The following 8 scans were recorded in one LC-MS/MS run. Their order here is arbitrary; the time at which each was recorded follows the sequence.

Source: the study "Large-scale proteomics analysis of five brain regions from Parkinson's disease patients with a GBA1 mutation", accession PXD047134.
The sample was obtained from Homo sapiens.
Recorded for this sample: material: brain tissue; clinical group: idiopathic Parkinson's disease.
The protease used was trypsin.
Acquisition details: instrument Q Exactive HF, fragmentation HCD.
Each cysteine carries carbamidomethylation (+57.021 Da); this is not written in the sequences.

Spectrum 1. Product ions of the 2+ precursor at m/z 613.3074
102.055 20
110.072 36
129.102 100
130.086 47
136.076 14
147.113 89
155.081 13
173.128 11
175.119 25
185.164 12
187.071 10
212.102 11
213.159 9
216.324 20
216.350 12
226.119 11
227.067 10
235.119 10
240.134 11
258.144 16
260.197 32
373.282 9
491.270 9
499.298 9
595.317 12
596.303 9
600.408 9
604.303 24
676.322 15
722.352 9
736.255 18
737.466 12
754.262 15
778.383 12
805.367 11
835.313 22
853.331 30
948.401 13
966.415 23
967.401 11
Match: EDDEHQVIIK (very high)
Fragment ions: a1 at 102.055, imm. H at 110.072, y1-H2O at 129.102, y1-NH3 at 130.086, y1 at 147.113, VI-CO internal at 185.164, VI internal at 213.159, b2-H2O at 227.067, y2 at 260.197, y3 at 373.282, y8 2+ at 491.270, y5 at 600.408, prec-H2O 2+ at 604.303, b6-H2O at 736.255, y6 at 737.466, b6 at 754.262, b7-H2O at 835.313, b7 at 853.331, b8-H2O at 948.401, b8 at 966.415
RT (min): 40.5

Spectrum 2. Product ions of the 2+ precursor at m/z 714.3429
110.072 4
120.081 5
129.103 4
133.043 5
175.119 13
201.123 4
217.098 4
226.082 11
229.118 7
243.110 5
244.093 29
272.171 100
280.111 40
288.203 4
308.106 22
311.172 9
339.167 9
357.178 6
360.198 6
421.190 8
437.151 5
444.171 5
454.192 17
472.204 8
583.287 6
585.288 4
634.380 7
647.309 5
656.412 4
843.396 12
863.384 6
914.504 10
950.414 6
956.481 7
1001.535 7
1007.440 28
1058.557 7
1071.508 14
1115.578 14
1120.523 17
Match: ENIDLQPGSSDPR (very high)
Fragment ions: y1 at 175.119, ID-CO internal at 201.123, b2-H2O at 226.082, ID internal at 229.118, b2 at 244.093, y2 at 272.171, b3-H2O at 339.167, b3 at 357.178, PGSSD internal at 444.171, b4-H2O at 454.192, b4 at 472.204, b5 at 585.288, y8 at 843.396, y9 at 956.481, y10 at 1071.508
Likely co-fragmented peptide: CFLGSSETADANR, 2+, precursor 714.32. Ions: b2 at 308.106, y3 at 360.198, b3 at 421.190, y6 at 647.309, y8 at 863.384, y9 at 950.414, y10 at 1007.440, y11 at 1120.523
RT (min): 63.7

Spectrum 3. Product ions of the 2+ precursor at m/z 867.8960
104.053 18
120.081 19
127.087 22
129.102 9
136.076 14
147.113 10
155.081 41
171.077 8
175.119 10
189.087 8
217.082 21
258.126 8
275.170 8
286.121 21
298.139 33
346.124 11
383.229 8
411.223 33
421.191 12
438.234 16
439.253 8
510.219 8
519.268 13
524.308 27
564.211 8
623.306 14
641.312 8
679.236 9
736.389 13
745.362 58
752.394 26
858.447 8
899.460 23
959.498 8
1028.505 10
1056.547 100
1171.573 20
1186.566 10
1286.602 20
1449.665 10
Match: GPMYDDPTLPEGWTR (very high)
Fragment ions: imm. M at 104.053, a2 at 127.087, imm. Y at 136.076, b2 at 155.081, y1 at 175.119, a3 at 258.126, b3 at 286.121, y4 at 519.268, b5 at 564.211, b6 at 679.236, y6 at 745.362, y7 at 858.447, y8 at 959.498, y9 at 1056.547, y10 at 1171.573, y11 at 1286.602, y12 at 1449.665
RT (min): 126.2

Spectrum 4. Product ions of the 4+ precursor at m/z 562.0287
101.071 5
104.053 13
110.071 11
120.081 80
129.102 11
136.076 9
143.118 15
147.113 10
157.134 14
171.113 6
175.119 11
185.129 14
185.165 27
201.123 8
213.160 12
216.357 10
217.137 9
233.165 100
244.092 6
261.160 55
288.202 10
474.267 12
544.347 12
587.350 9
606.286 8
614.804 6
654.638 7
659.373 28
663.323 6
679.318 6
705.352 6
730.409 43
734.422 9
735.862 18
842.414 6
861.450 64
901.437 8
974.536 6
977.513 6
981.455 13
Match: IAVCDEDKLSHNEFIGEIR (very high)
Fragment ions: imm. H at 110.071, imm. F at 120.081, a2 at 157.134, y1 at 175.119, b2 at 185.129, y2 at 288.202, y4 at 474.267, y5 at 587.350, y16 3+ at 654.638, y6 at 734.422, y15 2+ at 901.437, y8 at 977.513, y16 2+ at 981.455
RT (min): 109.4

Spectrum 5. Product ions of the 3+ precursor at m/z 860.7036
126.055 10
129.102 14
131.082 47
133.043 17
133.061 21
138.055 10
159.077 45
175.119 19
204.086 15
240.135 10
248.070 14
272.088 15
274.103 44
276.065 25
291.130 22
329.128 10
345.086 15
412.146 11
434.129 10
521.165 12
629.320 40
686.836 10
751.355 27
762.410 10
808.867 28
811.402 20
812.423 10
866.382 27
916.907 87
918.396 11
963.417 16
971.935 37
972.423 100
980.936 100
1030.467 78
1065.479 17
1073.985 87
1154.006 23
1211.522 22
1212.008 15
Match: SADCSVQTDDEDSAEWEQPVRR (very high)
Fragment ions: a2 at 131.082, imm. C(cam) at 133.043, b2 at 159.077, y1 at 175.119, CS internal at 248.070, b3 at 274.103, DC internal at 276.065, b5 at 521.165, y10 2+ at 629.320, y11 2+ at 686.836, y12 2+ at 751.355, y13 2+ at 808.867, y14 2+ at 866.382, y15 2+ at 916.907, y16-H2O 2+ at 971.935, y16-NH3 2+ at 972.423, y16 2+ at 980.936, y17 2+ at 1030.467, y18-NH3 2+ at 1065.479, y18 2+ at 1073.985, y19 2+ at 1154.006, y20 2+ at 1211.522
RT (min): 76.8

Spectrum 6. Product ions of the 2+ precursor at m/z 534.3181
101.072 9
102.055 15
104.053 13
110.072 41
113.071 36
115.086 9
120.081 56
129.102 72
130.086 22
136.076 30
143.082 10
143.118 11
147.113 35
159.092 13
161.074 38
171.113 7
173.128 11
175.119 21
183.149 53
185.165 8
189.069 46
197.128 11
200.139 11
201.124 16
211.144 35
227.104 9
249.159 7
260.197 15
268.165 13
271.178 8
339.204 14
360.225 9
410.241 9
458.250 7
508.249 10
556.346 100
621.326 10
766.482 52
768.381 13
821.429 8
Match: GMLPIPVAAAK (very high)
Fragment ions: imm. M at 104.053, y1-H2O at 129.102, y1-NH3 at 130.086, y1 at 147.113, a2 at 161.074, b2 at 189.069, y2-H2O at 200.139, y2-NH3 at 201.124, PVA internal at 268.165, y3-H2O at 271.178, PVAA internal at 339.204, y4 at 360.225, PVAAA internal at 410.241, y6 at 556.346, y8 at 766.482
RT (min): 122.5

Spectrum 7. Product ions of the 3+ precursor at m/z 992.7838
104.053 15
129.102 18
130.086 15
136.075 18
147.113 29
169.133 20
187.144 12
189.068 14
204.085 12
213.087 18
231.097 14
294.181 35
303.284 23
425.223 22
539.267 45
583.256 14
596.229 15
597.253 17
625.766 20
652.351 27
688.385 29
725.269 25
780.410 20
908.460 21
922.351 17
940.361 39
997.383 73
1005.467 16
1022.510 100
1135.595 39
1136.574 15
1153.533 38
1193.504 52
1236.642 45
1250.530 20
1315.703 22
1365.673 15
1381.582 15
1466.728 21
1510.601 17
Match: AEEHEESQGPVGMETETINQQLNMFK (very high)
Fragment ions: imm. M at 104.053, y1-H2O at 129.102, y1-NH3 at 130.086, y1 at 147.113, GM internal at 189.068, ET-H2O internal at 213.087, ET internal at 231.097, y2 at 294.181, y3 at 425.223, y4 at 539.267, b5 at 596.229, b11 2+ at 597.253, b12 2+ at 625.766, y5 at 652.351, b6 at 725.269, y6 at 780.410, y7 at 908.460, b8-H2O at 922.351, b8 at 940.361, b9 at 997.383, y8-NH3 at 1005.467, y8 at 1022.510, y9 at 1135.595, b11 at 1193.504, y10 at 1236.642, b12 at 1250.530, y11 at 1365.673, b13 at 1381.582, y12 at 1466.728, b14 at 1510.601
RT (min): 145.6

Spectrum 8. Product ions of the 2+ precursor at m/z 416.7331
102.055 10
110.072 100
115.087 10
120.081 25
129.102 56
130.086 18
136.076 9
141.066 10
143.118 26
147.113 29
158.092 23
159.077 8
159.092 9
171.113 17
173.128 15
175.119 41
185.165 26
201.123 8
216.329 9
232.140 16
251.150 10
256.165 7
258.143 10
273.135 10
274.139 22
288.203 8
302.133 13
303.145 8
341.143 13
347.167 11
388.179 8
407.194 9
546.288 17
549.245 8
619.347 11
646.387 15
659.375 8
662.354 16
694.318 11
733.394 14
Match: VAAALMEK (very high)
Fragment ions: imm. E at 102.055, y1-H2O at 129.102, y1-NH3 at 130.086, a2 at 143.118, y1 at 147.113, b2 at 171.113, AAL internal at 256.165, y2-H2O at 258.143, y3 at 407.194, y6 at 662.354, y7 at 733.394
RT (min): 46.7